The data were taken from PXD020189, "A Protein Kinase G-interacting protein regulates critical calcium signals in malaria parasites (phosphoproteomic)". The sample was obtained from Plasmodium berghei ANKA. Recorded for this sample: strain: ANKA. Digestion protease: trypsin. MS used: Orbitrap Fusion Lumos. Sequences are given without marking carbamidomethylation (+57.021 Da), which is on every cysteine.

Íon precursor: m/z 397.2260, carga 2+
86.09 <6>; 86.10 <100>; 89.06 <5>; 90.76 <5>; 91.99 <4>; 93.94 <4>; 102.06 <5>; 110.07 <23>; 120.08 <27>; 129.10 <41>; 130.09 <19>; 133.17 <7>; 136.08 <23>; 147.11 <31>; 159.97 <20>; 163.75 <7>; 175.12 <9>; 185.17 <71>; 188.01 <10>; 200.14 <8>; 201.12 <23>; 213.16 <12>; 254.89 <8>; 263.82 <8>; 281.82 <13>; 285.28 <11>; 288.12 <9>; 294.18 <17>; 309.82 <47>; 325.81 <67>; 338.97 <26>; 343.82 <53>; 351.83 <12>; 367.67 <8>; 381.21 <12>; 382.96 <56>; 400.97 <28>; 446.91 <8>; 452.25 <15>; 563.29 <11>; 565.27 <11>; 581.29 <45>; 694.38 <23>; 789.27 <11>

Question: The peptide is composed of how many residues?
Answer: It has 7 residues.

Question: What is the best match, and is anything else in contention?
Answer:
- VIEASFK - 99%

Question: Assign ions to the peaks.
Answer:
- 147.11: y1
- 294.18: y2
- 381.21: y3
- 452.25: y4
- 581.29: y5
- 694.38: y6
- 213.16: b2
- 129.10: y1-H2O
- 130.09: y1-NH3
- 563.29: y5-H2O
- 185.17: a2
- 288.12: internal EAS
- 86.10: imm(L/I)
- 102.06: imm(E)
- 120.08: imm(F)

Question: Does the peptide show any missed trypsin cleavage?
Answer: The peptide contains none.

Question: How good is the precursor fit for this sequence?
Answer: The error is -0.9 ppm relative to the theoretical m/z of 397.2264.

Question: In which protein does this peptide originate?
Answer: Uncharacterized protein (PBANKA_1134500, A0A509AMD1), residues 214 to 220.